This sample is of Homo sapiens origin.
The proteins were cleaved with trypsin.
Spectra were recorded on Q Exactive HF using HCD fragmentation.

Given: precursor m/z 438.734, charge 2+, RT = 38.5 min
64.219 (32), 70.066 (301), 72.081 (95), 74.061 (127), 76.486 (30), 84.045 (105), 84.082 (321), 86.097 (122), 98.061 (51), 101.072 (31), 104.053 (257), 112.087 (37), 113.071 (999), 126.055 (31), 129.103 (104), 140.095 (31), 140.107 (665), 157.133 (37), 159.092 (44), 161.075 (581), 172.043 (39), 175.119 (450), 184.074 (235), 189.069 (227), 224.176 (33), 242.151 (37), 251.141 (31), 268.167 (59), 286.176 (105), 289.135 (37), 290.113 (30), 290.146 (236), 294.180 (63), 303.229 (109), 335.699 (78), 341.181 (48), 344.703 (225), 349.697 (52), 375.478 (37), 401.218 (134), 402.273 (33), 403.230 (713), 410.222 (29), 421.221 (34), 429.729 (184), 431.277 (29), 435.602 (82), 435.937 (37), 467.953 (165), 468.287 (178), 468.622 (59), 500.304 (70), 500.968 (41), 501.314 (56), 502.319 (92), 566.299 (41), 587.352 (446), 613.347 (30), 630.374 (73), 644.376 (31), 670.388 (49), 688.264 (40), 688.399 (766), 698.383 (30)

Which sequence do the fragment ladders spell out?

With a charge of 2+, the precursor at m/z 438.734 amounts to 875.453 Da as a neutral molecule.

Start at 19.018 (water plus a proton) and follow the y series from the C-terminus:
y1 175.119: +156.101 = R
y2 290.146: +115.027 = D
y3 403.230: +113.084 = L/I
y(n) 587.352: +184.122 = possibly A + L/I (order not shown)
y(n) 688.399: +101.047 = T
What remains between the final y ion and the whole peptide (MH+)? 188.06 = possibly G + M, or S + T (order not shown)

Putting the steps together: {188.06}T{184.122}LDR. This is not a full sequence. Read L as L or I.

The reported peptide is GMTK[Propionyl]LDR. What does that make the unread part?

Gap 188.06 -> GM (188.062)
Gap 184.122 -> K[Propionyl] (184.121)
The peptide's calculated mass is 875.453 Da.

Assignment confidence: 90%
Interpreted peaks:
- y1, 175.119
- y2, 290.146
- y3, 403.230
- y4, 587.352
- y4++, 294.180
- y5, 688.399
- y5++, 344.703
- y6++, 410.222
- b2, 189.069
- y5-H2O, 670.388
- y5-H2O++, 335.699
- y6-H2O++, 401.218
- a2, 161.075
- precursor-H2O++, 429.729
- int TK[Propionyl]-H2O, 268.167
- int TK[Propionyl], 286.176
- T immonium, 74.061
- L/I immonium, 86.097
- M immonium, 104.053
- R-NH3 immonium, 112.087